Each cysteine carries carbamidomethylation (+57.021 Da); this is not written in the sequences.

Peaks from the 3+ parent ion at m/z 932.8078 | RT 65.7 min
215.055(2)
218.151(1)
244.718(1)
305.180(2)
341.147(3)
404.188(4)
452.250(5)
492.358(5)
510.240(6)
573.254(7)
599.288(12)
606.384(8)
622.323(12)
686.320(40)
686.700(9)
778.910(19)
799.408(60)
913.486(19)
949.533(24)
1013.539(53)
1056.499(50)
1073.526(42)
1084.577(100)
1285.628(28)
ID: TASQSAANTQIPAPSSSLATLISM(+15.99)FSAK (confidence 90%)
Formula: C119H198N32O43S
Monoisotopic mass: 2795.4011 Da
Share of listed intensity explained: 78%
Bond coverage: 9 of 27
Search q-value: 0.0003
Stretches of unproven order: T1-I11, P12-L18, T20-L21, A27-K28
Assigned peaks: y2 +AK (218.151) | y3 +S (305.180) | y4 +F (452.250) | y5 +M(+15.99) (599.288) | y6 +S (686.320) | y7 +I (799.408) | y9 +TL (1013.539) | y10 +A (1084.577) | b11 (1073.526) | y6-CH4SO (622.323) | y9-CH4SO (949.533) | b11-NH3 (1056.499)

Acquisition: Protease: trypsin. Which instrument? Q Exactive.